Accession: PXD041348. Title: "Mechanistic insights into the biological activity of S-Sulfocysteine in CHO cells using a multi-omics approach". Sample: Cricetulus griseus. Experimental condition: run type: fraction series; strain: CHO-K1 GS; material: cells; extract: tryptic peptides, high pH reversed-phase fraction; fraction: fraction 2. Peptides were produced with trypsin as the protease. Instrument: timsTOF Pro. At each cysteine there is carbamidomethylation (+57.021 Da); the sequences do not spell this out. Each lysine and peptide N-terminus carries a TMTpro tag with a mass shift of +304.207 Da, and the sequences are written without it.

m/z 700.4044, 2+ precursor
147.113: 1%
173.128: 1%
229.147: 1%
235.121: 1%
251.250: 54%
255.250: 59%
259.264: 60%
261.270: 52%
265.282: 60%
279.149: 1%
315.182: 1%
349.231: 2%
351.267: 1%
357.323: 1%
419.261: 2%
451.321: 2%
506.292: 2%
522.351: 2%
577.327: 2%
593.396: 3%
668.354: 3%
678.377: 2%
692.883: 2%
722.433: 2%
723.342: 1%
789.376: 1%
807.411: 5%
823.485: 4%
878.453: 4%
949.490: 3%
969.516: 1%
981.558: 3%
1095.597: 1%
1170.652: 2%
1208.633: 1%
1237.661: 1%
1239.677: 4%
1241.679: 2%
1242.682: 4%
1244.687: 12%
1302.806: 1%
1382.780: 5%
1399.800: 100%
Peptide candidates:
1. NSATEAAK (prob. 0.90)
Modifications: only the fixed ones
Molecular formula: C47[13C]14H104N12[15N]4O20
Bond coverage: 7 of 7
Neutral mass: 1398.794 Da
Residues the ladder does not order: none
Ion assignments: 419.261 = b1, 451.321 = y1, 506.292 = b2, 522.351 = y2, 577.327 = b3, 593.396 = y3, 678.377 = b4, 722.433 = y4, 807.411 = b5, 823.485 = y5, 878.453 = b6, 949.490 = b7, 981.558 = y7, 1399.800 = prec